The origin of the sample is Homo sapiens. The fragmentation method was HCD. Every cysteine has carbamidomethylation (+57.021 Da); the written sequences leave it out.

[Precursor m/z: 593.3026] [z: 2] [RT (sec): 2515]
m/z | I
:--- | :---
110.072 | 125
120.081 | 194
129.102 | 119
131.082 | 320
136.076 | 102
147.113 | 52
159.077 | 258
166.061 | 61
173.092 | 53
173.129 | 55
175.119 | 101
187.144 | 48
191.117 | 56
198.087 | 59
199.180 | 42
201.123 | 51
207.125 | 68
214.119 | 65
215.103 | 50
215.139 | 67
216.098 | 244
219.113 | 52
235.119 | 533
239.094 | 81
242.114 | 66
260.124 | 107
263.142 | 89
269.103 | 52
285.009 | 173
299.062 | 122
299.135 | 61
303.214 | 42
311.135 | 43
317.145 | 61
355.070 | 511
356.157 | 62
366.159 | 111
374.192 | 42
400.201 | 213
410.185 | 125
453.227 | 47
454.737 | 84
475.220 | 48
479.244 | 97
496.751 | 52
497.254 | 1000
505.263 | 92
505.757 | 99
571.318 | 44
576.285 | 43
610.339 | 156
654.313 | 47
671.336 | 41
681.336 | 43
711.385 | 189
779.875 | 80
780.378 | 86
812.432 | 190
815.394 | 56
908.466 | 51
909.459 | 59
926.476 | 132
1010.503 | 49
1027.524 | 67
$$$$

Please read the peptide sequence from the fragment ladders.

The precursor m/z of 593.3026 at charge 2+ translates to a neutral mass of 1184.591 Da.

The y-ion series, read from the C-terminus, with a start of 19.018 (water plus a proton):
y2 263.142: +244.124 = a mass that would fit F + P, or L/I + M
y3 400.201: +137.059 = H
y4 497.254: +97.053 = P
y5 610.339: +113.085 = L/I
y6 711.385: +101.046 = T
y7 812.432: +101.047 = T
y8 926.476: +114.044 = N
y9 1027.524: +101.048 = T
Last y -> MH+ (whole peptide): 158.07 = a mass that would fit A + S, or G + T

b ions in order from the N-terminus, measured from a proton (1.007):
b2 159.077: +158.070 = a mass that would fit A + S, or G + T
b3 260.124: +101.047 = T
b5 475.220: +215.096 = a mass that would fit N + T, or Q + S

What the steps support is {158.070}TNTTLPH{244.124}; they leave the rest open. L is written for L/I.

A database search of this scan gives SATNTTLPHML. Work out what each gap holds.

SA weighs 158.069, for the gap of 158.070.
ML weighs 244.125, for the gap of 244.124.
The whole peptide comes to 1184.586 Da, against 1184.591 measured.

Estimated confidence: near certain, 99%
Annotated peaks: 110.072 is immonium H; 131.082 is a2; 159.077 is b2; 173.092 is int. AT; 187.144 is int. TL-CO; 198.087 is int. TN-H2O; 207.125 is int. PH-CO; 215.139 is int. TL; 216.098 is int. TN; 235.119 is int. PH; 242.114 is b3-H2O; 260.124 is b3; 263.142 is y2; 299.135 is int. TNT-H2O; 317.145 is int. TNT; 356.157 is b4-H2O; 366.159 is int. PHM; 400.201 is y3; 453.227 is b9-H2O++; 454.737 is y8-H2O++; 475.220 is b5; 479.244 is y4-H2O; 497.254 is y4; 505.263 is y9-H2O++; 505.757 is y9-NH3++; 610.339 is y5; 671.336 is b7-H2O; 711.385 is y6; 812.432 is y7; 908.466 is y8-H2O; 926.476 is y8; 1010.503 is y9-NH3; 1027.524 is y9